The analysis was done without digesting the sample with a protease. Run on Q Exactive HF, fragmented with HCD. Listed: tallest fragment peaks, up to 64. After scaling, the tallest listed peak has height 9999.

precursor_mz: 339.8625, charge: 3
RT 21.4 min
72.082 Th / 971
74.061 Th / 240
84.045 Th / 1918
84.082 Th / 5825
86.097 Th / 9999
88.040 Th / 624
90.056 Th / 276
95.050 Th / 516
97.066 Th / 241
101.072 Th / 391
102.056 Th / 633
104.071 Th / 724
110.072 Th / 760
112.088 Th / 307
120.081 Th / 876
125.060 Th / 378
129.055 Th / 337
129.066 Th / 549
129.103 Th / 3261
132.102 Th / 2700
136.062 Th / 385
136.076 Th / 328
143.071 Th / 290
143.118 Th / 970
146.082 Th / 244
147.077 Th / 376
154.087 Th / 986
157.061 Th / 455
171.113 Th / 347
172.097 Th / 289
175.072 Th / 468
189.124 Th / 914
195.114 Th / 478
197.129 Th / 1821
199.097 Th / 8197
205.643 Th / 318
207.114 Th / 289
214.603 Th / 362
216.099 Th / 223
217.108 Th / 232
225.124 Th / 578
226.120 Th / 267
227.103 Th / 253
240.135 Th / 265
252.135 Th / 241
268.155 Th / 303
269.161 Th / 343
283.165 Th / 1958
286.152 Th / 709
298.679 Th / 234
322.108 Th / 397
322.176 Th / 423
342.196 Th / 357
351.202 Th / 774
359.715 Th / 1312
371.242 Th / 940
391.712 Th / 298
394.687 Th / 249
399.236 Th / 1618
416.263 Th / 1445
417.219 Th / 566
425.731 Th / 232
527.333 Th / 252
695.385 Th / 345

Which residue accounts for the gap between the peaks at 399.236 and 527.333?
Difference 128.097, in line with lysine (K) (residue mass 128.095).

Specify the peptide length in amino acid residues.
9 residues.

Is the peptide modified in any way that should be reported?
No modifications to list.

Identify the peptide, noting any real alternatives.
REIKSSQGL
Probability: 99%

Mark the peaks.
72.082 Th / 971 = n/a
74.061 Th / 240 = n/a
84.045 Th / 1918 = imm. E-H2O
84.082 Th / 5825 = imm. K-NH3
86.097 Th / 9999 = imm. L/I
88.040 Th / 624 = n/a
90.056 Th / 276 = n/a
95.050 Th / 516 = n/a
97.066 Th / 241 = n/a
101.072 Th / 391 = imm. Q
102.056 Th / 633 = imm. E
104.071 Th / 724 = n/a
110.072 Th / 760 = n/a
112.088 Th / 307 = imm. R-NH3
120.081 Th / 876 = n/a
125.060 Th / 378 = n/a
129.055 Th / 337 = n/a
129.066 Th / 549 = n/a
129.103 Th / 3261 = n/a
132.102 Th / 2700 = y(1)
136.062 Th / 385 = n/a
136.076 Th / 328 = n/a
143.071 Th / 290 = n/a
143.118 Th / 970 = n/a
146.082 Th / 244 = n/a
147.077 Th / 376 = n/a
154.087 Th / 986 = n/a
157.061 Th / 455 = n/a
171.113 Th / 347 = y(2)-H2O
172.097 Th / 289 = n/a
175.072 Th / 468 = n/a
189.124 Th / 914 = y(2)
195.114 Th / 478 = n/a
197.129 Th / 1821 = n/a
199.097 Th / 8197 = n/a
205.643 Th / 318 = n/a
207.114 Th / 289 = n/a
214.603 Th / 362 = n/a
216.099 Th / 223 = n/a
217.108 Th / 232 = n/a
225.124 Th / 578 = n/a
226.120 Th / 267 = n/a
227.103 Th / 253 = n/a
240.135 Th / 265 = n/a
252.135 Th / 241 = n/a
268.155 Th / 303 = n/a
269.161 Th / 343 = n/a
283.165 Th / 1958 = n/a
286.152 Th / 709 = b(2)
298.679 Th / 234 = b(5)-H2O++
322.108 Th / 397 = n/a
322.176 Th / 423 = n/a
342.196 Th / 357 = b(6)-H2O++
351.202 Th / 774 = b(6)++
359.715 Th / 1312 = n/a
371.242 Th / 940 = a(3)
391.712 Th / 298 = n/a
394.687 Th / 249 = n/a
399.236 Th / 1618 = b(3)
416.263 Th / 1445 = n/a
417.219 Th / 566 = n/a
425.731 Th / 232 = n/a
527.333 Th / 252 = b(4)
695.385 Th / 345 = n/a

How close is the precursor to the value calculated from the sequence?
Theoretical m/z 339.8611; mass error +4.1 ppm.

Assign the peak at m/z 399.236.
The m/z 399.236 peak is b(3), meaning the first 3 residues (REI), charge 1+.

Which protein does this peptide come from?
Apoptotic chromatin condensation inducer in the nucleus (ACIN1, Q9UKV3), residues 372 to 380.

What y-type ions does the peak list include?
y1 and y2.